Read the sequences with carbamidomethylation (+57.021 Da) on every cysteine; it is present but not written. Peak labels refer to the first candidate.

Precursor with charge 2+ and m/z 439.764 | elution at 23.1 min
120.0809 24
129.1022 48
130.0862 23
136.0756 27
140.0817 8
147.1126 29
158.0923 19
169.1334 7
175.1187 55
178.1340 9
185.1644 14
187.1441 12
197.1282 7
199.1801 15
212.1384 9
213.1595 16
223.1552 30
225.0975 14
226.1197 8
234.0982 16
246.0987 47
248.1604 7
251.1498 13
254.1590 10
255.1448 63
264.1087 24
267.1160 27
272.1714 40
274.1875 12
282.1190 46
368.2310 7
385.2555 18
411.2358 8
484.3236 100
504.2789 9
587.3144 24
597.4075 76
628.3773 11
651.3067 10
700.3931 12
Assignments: 175.1187 is y1 +R, 272.1714 is y2 +P, 385.2555 is y3 +I, 484.3236 is y4 +V, 597.4075 is y5 +I, 282.1190 is b3 +GSH, 158.0923 is y1-NH3, 254.1590 is y2-H2O, 255.1448 is y2-NH3, 368.2310 is y3-NH3, 264.1087 is b3-H2O, 185.1644 is int IV-CO, 213.1595 is int IV, 223.1552 is int HI-CO, 225.0975 is int SH, 251.1498 is int HI
Best candidate: GSHIVIPR
Confidence: secure
Alternatives: none
Monoisotopic mass: 877.5134 Da; Matched intensity: 57%; Bonds covered: 5 of 7; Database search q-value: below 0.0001; Protein's organism: Proteus mirabilis; Precursor neutral mass: 877.513 Da

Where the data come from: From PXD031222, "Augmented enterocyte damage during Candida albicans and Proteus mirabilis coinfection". Organisms in this study: Candida albicans and Proteus mirabilis HI4320. Conditions of this sample: strain: HI4320; medium: KBM cell culture medium; treatment: none (unconditioned medium); time: 5 h. Proteolysis: trypsin. Note that the instrument was Q Exactive HF.